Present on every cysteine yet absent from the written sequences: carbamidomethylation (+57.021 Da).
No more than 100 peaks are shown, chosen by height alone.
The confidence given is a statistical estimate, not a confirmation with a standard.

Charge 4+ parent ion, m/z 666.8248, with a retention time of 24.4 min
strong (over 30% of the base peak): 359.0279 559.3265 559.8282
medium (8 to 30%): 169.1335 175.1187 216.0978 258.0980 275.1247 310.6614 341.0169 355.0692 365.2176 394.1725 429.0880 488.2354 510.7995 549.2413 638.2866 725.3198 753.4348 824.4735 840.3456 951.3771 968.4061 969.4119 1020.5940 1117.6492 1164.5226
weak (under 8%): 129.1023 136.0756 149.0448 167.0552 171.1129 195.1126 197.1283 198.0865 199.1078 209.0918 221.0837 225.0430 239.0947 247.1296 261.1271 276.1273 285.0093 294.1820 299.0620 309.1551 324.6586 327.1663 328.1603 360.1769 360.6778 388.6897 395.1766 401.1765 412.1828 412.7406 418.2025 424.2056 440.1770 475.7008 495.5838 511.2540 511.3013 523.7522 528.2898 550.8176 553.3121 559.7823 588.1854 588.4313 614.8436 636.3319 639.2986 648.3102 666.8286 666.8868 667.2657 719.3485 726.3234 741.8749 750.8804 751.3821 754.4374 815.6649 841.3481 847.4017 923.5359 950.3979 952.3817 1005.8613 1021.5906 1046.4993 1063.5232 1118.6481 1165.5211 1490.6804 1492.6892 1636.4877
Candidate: HHHHVAGAQAKPTQPVQDSGYQDR
Certainty: 99%
Runners-up: n/a
Molecular formula: C113H170N40O36 | Mass error: -0.0 ppm | Matched intensity: 37% | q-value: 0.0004 | Precursor neutral mass: 2663.270 Da
Matched peaks:
175.1187  y1
418.2025  y3
638.2866  y5
725.3198  y6
840.3456  y7
968.4061  y8
1164.5226  y10
1490.6804  y13
275.1247  b2
412.1828  b3
549.2413  b4
648.3102  b5
324.6586  b5 2+
719.3485  b6
360.1769  b6 2+
388.6897  b7 2+
847.4017  b8
424.2056  b8 2+
488.2354  b9 2+
1046.4993  b10
523.7522  b10 2+
636.3319  b12 2+
750.8804  b14 2+
401.1765  y3-NH3
950.3979  y8-H2O
951.3771  y8-NH3
475.7008  y8-H2O 2+
394.1725  b3-H2O
741.8749  b14-H2O 2+
247.1296  a2
309.1551  int. PTQ-H2O
327.1663  int. PTQ
328.1603  int. AGAQ
511.2540  int. HHHV
136.0756  Y immonium
276.1273  b2 M+1
360.6778  b6 2+ M+1
395.1766  b3-H2O M+1
726.3234  y6 M+1
751.3821  b14 2+ M+1
841.3481  y7 M+1
952.3817  y8-NH3 M+1
969.4119  y8 M+1
1165.5211  y10 M+1
Likely also present: SQPPVAPKPQGAR/2 at m/z 666.87, with b2 216.0978, y5 528.2898, y7 753.4348, y8 824.4735, y9 923.5359, y10 1020.5940, y11 1117.6492

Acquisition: Protease used: trypsin. The peptides were measured on Orbitrap Fusion.